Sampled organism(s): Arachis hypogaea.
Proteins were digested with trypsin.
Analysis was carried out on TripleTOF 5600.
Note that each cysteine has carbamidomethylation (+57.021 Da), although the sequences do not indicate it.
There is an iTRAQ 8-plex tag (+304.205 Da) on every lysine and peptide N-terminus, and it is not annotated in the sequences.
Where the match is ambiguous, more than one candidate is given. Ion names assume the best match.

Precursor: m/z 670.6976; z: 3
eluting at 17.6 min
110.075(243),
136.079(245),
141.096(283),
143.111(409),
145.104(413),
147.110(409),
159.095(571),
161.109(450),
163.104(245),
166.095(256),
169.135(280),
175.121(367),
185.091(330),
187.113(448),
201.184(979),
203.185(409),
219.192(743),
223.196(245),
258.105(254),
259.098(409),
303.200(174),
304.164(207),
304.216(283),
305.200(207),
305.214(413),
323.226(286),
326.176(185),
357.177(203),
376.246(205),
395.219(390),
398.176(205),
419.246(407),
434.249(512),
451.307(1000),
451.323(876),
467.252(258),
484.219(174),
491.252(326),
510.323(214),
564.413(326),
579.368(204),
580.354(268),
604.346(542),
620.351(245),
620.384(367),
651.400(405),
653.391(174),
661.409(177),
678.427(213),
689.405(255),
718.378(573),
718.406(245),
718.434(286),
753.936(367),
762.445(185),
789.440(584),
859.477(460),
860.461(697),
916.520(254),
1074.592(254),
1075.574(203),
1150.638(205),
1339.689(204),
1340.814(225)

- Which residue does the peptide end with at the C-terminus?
  Lysine (K)

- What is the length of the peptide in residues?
  Length: 13 residues.

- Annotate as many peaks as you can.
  {"y(1)": 451.323, "y(2)": 564.413, "y(7)": 1150.638, "b(1)": 434.249, "b(4)": 718.406, "b(5)": 789.440, "b(6)": 860.461, "b(8)": 1074.592, "y(3)-NH3": 661.409, "whole tag": 305.214}

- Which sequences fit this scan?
  EGLNAAVDEENIK
Probability correct: 99%

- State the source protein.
  Valine--tRNA ligase, mitochondrial (Ahy_A10g047195, A0A445B1V1), residues 474 to 486 (other genes whose proteins hold it: 1).

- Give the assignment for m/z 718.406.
  Ion: b(4). m/z: 718.406. Corresponds to the first 4 residues (EGLN), charge 1+.